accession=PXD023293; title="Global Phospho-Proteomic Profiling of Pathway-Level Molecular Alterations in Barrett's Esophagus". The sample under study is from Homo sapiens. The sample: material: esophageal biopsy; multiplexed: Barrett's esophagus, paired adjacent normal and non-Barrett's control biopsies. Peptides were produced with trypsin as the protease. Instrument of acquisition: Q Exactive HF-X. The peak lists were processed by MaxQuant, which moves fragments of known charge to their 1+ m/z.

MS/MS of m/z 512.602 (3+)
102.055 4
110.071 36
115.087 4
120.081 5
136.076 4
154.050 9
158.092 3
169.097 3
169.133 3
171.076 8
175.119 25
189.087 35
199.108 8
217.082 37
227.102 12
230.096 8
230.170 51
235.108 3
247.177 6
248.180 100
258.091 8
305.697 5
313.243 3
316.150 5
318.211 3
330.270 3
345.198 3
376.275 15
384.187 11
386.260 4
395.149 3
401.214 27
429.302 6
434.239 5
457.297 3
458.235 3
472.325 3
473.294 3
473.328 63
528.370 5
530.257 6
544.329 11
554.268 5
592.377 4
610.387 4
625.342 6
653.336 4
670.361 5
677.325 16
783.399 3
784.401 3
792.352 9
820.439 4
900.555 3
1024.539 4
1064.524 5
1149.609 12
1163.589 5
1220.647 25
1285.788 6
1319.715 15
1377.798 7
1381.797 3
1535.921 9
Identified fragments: 175.119 (y1+ +R) | 401.214 (y3+ +PE) | 530.257 (y4+ +E) | 677.325 (y5+ +F) | 792.352 (y6+ +D) | 1149.609 (y7+ +K(tmt)) | 1220.647 (y8+ +A) | 1319.715 (y9+ +V) | 217.082 (b2+ +SE) | 316.150 (b3+ +V) | 158.092 (y1-NH3+) | 384.187 (y3-NH3+) | 189.087 (a2+) | 528.370 (internal-VAK(tmt)) | 544.329 (internal-AK(tmt)D) | 102.055 (immonium E) | 120.081 (immonium F) | 230.170 (tag ion)
Top candidate: SEVAK(tmt)DFEPER
How sure: 0.99
Could also be: none found
Mods: a TMT 6/10/11-plex tag on K5; Calculated monoisotopic mass: 1534.7830 Da; Share of listed intensity explained: 42%; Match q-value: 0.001; Protein: Mitochondrial proton/calcium exchanger protein (LETM1, O95202); Organism: Homo sapiens; Precursor neutral mass: 1534.784 Da; Residues whose order the peaks leave open: S1-E2, P9-E10